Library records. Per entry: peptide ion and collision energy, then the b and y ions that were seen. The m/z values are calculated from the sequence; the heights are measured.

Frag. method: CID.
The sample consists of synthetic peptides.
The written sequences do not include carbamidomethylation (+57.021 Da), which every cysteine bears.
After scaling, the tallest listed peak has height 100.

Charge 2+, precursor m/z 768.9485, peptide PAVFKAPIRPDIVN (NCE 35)
232.129	1	y2
268.166	15	b3
345.213	1	y3
356.213	1	b7++
415.234	14	b4
460.240	1	y4
462.269	1	y8++
490.806	1	b9++
497.788	1	y9++
539.332	1	b10++
543.329	18	b5
557.293	5	y5
561.835	2	y10++
596.846	44	b11++
614.366	33	b6
635.369	5	y11++
653.388	18	b12++
684.904	10	y12++
702.922	82	b13++
711.419	7	b7
713.394	8	y6
720.422	4	y13++
824.503	5	b8
826.478	2	y7
923.531	100	y8
980.604	13	b9
994.568	83	y9
1077.657	1	b10
1122.663	22	y10
1192.684	3	b11
1269.731	11	y11
1305.768	2	b12
1368.800	1	y12
1404.836	1	b13
1439.837	1	y13

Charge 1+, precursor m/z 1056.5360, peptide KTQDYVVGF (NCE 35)
358.208	2	b3
473.235	20	b4
636.299	20	b5
699.335	2	y6
735.367	63	b6
827.393	4	y7
834.436	100	b7
891.457	47	b8

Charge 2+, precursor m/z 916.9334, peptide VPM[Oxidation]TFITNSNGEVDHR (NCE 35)
312.178	75	y2
344.164	3	b3
427.205	17	y3
445.212	3	b4
457.210	1	y8++
514.231	2	y9++
526.273	15	y4
592.280	12	b5
621.297	1	y11++
655.316	7	y5
694.831	5	y12++
705.364	26	b6
712.337	19	y6
745.355	11	y13++
806.412	8	b7
818.873	35	y14++
826.380	29	y7
829.878	1	b15++
867.399	90	y15++
920.455	1	b8
1007.487	3	b9
1027.455	42	y9
1121.530	7	b10
1128.503	100	y10
1178.551	3	b11
1241.587	78	y11
1307.594	13	b12
1388.655	33	y12
1406.662	16	b13
1489.703	20	y13
1521.689	82	b14
1636.738	4	y14
1658.748	11	b15

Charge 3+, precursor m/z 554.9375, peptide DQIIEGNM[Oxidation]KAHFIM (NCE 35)
244.093	20	b2
263.142	1	y2
274.138	1	y4++
357.177	10	b3
373.705	1	y6++
410.211	2	y3
447.222	1	y7++
470.261	6	b4
504.244	1	y8++
523.253	6	b9++
532.754	12	y9++
597.276	19	y10++
599.304	4	b5
618.307	1	y5
627.301	4	b11++
653.818	42	y11++
656.325	2	b6
700.835	9	b12++
710.360	100	y12++
746.402	6	y6
757.377	36	b13++
770.368	1	b7
774.389	11	y13++
893.437	1	y7
917.403	1	b8
1007.480	1	y8
1045.498	1	b9
1064.502	1	y9

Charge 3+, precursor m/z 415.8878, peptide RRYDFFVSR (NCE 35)
157.108	2	b2++
175.119	3	y1
181.113	1	y3++
238.640	1	b3++
262.151	3	y2
296.154	100	b4++
313.210	1	b2
328.182	1	y5++
361.219	7	y3
369.688	2	b5++
443.222	3	b6++
467.227	1	y7++
476.273	1	b3
492.756	4	b7++
508.288	6	y4
536.272	4	b8++
545.277	3	y8++
591.300	1	b4
655.356	30	y5
738.368	1	b5
770.383	1	y6
885.437	1	b6
933.446	1	y7
1071.537	1	b8
1089.548	1	y8

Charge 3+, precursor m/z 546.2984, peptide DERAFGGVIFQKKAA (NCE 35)
161.092	2	y2
201.093	1	b3++
209.145	1	y4++
245.077	2	b2
273.174	1	y5++
289.187	10	y3
310.145	3	b5++
346.708	32	y6++
367.167	5	b7++
401.178	2	b3
403.250	59	y7++
416.701	5	b8++
417.282	20	y4
452.784	5	y8++
472.215	6	b4
473.243	5	b9++
583.340	5	y11++
610.807	2	b11++
618.859	4	y12++
619.283	8	b5
676.305	6	b6
692.409	69	y6
733.326	30	b7
738.902	58	b13++
761.430	1	y14++
774.420	4	b14++
805.493	20	y7
832.395	100	b8
904.561	2	y8
945.479	25	b9
961.583	1	y9
1018.604	1	y10
1092.547	3	b10
1220.606	2	b11
1348.701	1	b12

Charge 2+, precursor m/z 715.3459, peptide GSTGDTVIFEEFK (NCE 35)
246.108	1	b3
294.181	9	y2
303.130	1	b4
418.157	6	b5
423.224	11	y3
456.247	4	y7++
506.771	1	y8++
519.205	9	b6
552.266	29	y4
564.285	4	y9++
592.795	1	y10++
618.273	21	b7
643.319	33	y11++
686.835	2	y12++
699.335	73	y5
731.357	14	b8
812.419	100	y6
878.425	13	b9
911.487	32	y7
1007.468	9	b10
1012.535	28	y8
1127.562	12	y9
1136.511	8	b11
1184.583	17	y10
1283.579	6	b12
1285.631	2	y11
1372.663	1	y12

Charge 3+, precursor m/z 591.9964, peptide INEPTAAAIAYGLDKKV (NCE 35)
228.134	9	b2
245.155	1	y4++
246.181	1	y2
330.208	1	y6++
357.177	10	b3
374.276	4	y3
447.258	1	y8++
454.230	2	b4
489.303	1	y4
539.319	2	y10++
555.277	1	b5
574.837	6	y11++
602.387	1	y5
610.356	2	y12++
626.314	1	b6
659.409	1	y6
660.880	8	y13++
697.352	1	b7
709.406	98	y14++
764.904	10	b15++
768.389	1	b8
773.927	100	y15++
822.472	11	y7
828.951	2	b16++
830.949	44	y16++
881.473	1	b9
893.509	1	y8
952.510	1	b10
1006.593	1	y9
1077.630	1	y10
1115.573	1	b11
1148.667	1	y11
1172.595	1	b12
1219.704	1	y12
1285.679	1	b13
1400.706	1	b14

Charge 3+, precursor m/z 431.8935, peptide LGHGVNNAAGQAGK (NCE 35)
147.113	1	y1
183.100	1	b4++
202.119	1	y4++
204.134	1	y2
230.629	1	y5++
266.148	6	y6++
275.171	2	y3
289.656	1	b6++
301.666	2	y7++
308.172	1	b3
346.677	9	b7++
358.688	2	y8++
365.193	26	b4
382.196	46	b8++
403.230	1	y4
415.709	1	y9++
417.714	20	b9++
446.225	1	b10++
460.251	51	y5
464.262	1	b5
465.244	1	y10++
493.754	1	y11++
510.254	1	b11++
531.289	100	y6
545.773	1	b12++
562.284	1	y12++
574.284	1	b13++
578.305	2	b6
590.794	1	y13++
602.326	5	y7
692.347	3	b7
716.369	1	y8
763.385	3	b8
834.422	1	b9
891.443	1	b10
986.501	1	y11

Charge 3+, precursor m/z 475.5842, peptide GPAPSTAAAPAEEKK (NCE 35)
147.113	1	y1
155.081	8	b2
202.629	1	y3++
226.119	13	b3
267.150	1	y4++
275.208	3	y2
302.669	1	y5++
323.171	1	b4
351.195	9	y6++
386.714	2	y7++
404.250	1	y3
410.203	1	b5
422.232	1	y8++
457.751	2	y9++
508.275	2	y10++
511.251	1	b6
533.293	1	y4
551.791	5	y11++
582.288	4	b7
600.317	100	y12++
604.330	1	y5
635.836	47	y13++
639.820	1	b14++
653.325	4	b8
684.362	1	y14++
701.383	9	y6
724.362	4	b9
772.420	2	y7
821.415	1	b10
843.457	1	y8
892.452	1	b11
914.494	1	y9
1015.542	1	y10
1021.495	1	b12
1102.574	1	y11
1150.537	1	b13

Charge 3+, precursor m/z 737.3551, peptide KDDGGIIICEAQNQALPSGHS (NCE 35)
208.592	1	b4++
243.109	3	y2
244.129	1	b2
299.153	1	y6++
300.130	2	y3
350.187	1	b7++
359.156	1	b3
387.162	3	y4
398.701	1	y8++
406.729	1	b8++
416.178	1	b4
455.723	3	y9++
473.199	2	b5
484.215	100	y5
551.266	3	b10++
555.270	4	y11++
586.283	11	b6
597.299	24	y6
619.792	7	y12++
650.814	9	b12++
668.336	23	y7
699.367	24	b7
699.807	24	y13++
707.835	11	b13++
756.349	8	y14++
771.865	14	b14++
796.395	5	y8
807.383	47	b15++
812.451	15	b8
863.925	86	b16++
869.433	2	y16++
910.438	8	y9
912.451	6	b17++
926.455	2	y18++
972.482	4	b9
983.968	5	y19++
984.478	5	b19++
1038.496	2	y10
1041.481	7	y20++
1101.525	3	b10
1109.533	2	y11
1172.562	3	b11
1238.576	2	y12
1300.620	4	b12
1398.607	1	y13
1414.663	1	b13
1613.759	1	b15

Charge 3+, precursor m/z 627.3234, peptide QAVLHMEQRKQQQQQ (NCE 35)
200.103	2	b2
275.135	4	y2
275.161	4	b5++
299.171	6	b3
394.206	6	y6++
403.194	5	y3
412.255	1	b4
469.232	1	b8++
472.257	3	y7++
531.252	9	y4
536.286	71	y8++
547.282	3	b9++
549.314	4	b5
600.808	17	y9++
611.330	19	b10++
659.311	4	y5
666.328	83	y10++
675.359	3	b11++
680.355	1	b6
734.857	100	y11++
739.388	5	b12++
787.406	8	y6
791.399	90	y12++
803.418	9	b13++
809.397	6	b7
840.934	99	y13++
867.447	32	b14++
876.452	7	y14++
937.456	1	b8
943.507	1	y7
1071.565	1	y8
1093.557	1	b9
1200.608	1	y9
1221.652	1	b10
1331.648	1	y10